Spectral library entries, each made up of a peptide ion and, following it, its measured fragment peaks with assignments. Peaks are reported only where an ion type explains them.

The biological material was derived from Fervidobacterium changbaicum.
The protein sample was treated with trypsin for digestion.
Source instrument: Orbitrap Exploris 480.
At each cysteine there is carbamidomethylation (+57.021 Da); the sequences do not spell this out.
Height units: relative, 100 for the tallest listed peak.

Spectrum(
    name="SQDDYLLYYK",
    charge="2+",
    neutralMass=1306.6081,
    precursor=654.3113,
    Mz=[129.102, 130.086, 136.075, 147.113, 188.103, 199.071, 216.097, 227.176, 244.092, 249.160, 277.152, 279.097, 292.166, 310.175, 314.097, 331.124, 390.237, 392.179, 394.123, 473.237, 505.266, 507.207, 586.320, 602.284, 977.496, 1092.522, 1203.543],
    int=[51.8, 26.2, 83.8, 51.3, 11.4, 21.8, 100.0, 9.2, 8.0, 8.1, 16.8, 10.6, 10.8, 72.8, 11.3, 9.4, 14.1, 16.9, 54.8, 69.9, 9.1, 43.7, 43.3, 9.7, 21.2, 68.6, 24.3],
    assignment=["y1-H2O", "y1-NH3", "immonium Y", "y1", "a2", "b2-NH3", "b2", "internal-LL", "internal-QD", "internal-YL-CO", "internal-YL", "internal-DY", "y2-H2O", "y2", "b3-NH3", "b3", "internal-YLL", "internal-DYL", "internal-DDY", "y3", "internal-DYLL", "internal-DDYL", "y4", "y9-NH3++", "y7", "y8", "y9-NH3"]
)
Estimated confidence: 0.99

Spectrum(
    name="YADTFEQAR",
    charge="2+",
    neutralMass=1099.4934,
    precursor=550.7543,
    Mz=[120.081, 136.076, 157.109, 158.093, 175.119, 189.087, 207.113, 217.081, 235.108, 246.156, 277.116, 350.137, 357.189, 374.214, 503.256, 633.298, 650.324, 751.376, 866.399, 919.420, 937.437],
    int=[7.1, 100.0, 2.0, 1.9, 14.5, 2.7, 37.6, 3.0, 12.9, 1.8, 1.8, 4.9, 1.6, 4.5, 7.6, 1.6, 14.3, 18.7, 41.2, 3.7, 24.0],
    assignment=["immonium F", "immonium Y", "y1-H2O", "y1-NH3", "y1", "internal-DT-CO", "a2", "internal-DT", "b2", "y2", "internal-FE", "b3", "y3-NH3", "y3", "y4", "y5-NH3", "y5", "y6", "y7", "y8-H2O", "y8"]
)
Estimated confidence: 0.99

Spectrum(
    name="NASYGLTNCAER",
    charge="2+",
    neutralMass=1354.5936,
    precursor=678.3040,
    Mz=[136.076, 158.092, 169.060, 175.119, 186.087, 221.094, 255.109, 273.120, 308.125, 649.276, 750.317, 863.403, 920.425, 1083.491, 1152.498, 1170.523],
    int=[22.7, 54.8, 9.4, 100.0, 50.0, 3.8, 31.5, 10.6, 7.0, 16.5, 37.5, 10.5, 74.2, 34.8, 4.9, 41.0],
    assignment=["immonium Y", "a2", "b2-NH3", "y1", "b2", "internal-YG", "b3-H2O", "b3", "internal-SYG", "y5", "y6", "y7", "y8", "y9", "y10-H2O", "y10"]
)
Estimated confidence: 0.99

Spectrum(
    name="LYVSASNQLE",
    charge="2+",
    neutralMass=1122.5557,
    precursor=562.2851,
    Mz=[130.050, 136.075, 148.060, 249.159, 261.145, 277.154, 330.141, 376.225, 516.280, 534.298, 603.317, 846.405, 863.425],
    int=[12.0, 100.0, 45.9, 56.6, 15.9, 44.8, 9.6, 3.9, 4.6, 5.0, 3.9, 8.4, 8.8],
    assignment=["y1-H2O", "immonium Y", "y1", "a2", "y2", "b2", "internal-SNQ", "b3", "b5-H2O", "b5", "b6-H2O", "b8-NH3", "b8"]
)
Estimated confidence: 0.99

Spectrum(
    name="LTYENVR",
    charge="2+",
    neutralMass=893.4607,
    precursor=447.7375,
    Mz=[136.076, 175.119, 187.144, 214.120, 215.139, 237.123, 257.162, 265.120, 274.188, 293.114, 371.203, 388.230, 407.156, 499.265, 517.272, 680.336, 763.380, 781.383],
    int=[48.1, 24.3, 44.1, 4.2, 18.2, 13.7, 3.7, 7.0, 4.2, 4.7, 4.8, 18.0, 5.1, 4.1, 32.4, 100.0, 5.9, 68.4],
    assignment=["immonium Y", "y1", "a2", "internal-NV", "b2", "internal-TY-CO", "y2-NH3", "internal-TY", "y2", "internal-YE", "y3-NH3", "y3", "internal-YEN", "y4-H2O", "y4", "y5", "y6-H2O", "y6"]
)
Estimated confidence: 0.99